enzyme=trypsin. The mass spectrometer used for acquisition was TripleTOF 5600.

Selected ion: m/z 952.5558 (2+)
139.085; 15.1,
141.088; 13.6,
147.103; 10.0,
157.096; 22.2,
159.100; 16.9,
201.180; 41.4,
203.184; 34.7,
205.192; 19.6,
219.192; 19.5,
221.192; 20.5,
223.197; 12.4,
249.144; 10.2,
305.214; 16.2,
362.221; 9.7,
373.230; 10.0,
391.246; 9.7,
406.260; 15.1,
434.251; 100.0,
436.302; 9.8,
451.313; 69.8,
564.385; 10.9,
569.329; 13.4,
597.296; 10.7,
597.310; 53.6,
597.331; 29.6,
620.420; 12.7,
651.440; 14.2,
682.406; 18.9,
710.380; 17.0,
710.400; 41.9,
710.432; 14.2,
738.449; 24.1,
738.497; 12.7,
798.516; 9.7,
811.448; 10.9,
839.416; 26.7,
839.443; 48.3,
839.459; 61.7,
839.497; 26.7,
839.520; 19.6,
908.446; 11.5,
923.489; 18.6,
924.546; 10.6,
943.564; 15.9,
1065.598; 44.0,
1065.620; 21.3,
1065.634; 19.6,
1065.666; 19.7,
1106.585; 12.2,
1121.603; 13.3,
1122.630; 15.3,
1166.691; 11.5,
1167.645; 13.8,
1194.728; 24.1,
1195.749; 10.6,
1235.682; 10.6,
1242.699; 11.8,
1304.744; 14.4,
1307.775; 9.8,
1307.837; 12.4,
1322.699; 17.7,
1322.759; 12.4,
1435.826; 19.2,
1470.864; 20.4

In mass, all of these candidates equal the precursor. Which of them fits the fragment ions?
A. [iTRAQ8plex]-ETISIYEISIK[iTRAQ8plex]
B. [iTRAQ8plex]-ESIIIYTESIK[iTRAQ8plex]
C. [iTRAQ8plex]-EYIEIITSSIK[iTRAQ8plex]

Candidate C, [iTRAQ8plex]-EYIEIITSSIK[iTRAQ8plex]. Matches among the b and y ions: 4 for A, 4 for B and 11 for C.

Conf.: high
Peak assignments:
* 305.214 = tag ion
* 406.260 = a1
* 434.251 = b1
* 451.313 = y1
* 569.329 = a2
* 597.310 = b2
* 651.440 = y3
* 682.406 = a3
* 710.400 = b3
* 811.448 = a4
* 839.443 = b4
* 839.520 = y5
* 943.564 = prec-H2O^2
* 1065.620 = b6
* 1065.666 = y7
* 1194.728 = y8
* 1235.682 = b8-H2O
* 1322.699 = b9-H2O
* 1435.826 = b10-H2O
* 1470.864 = y10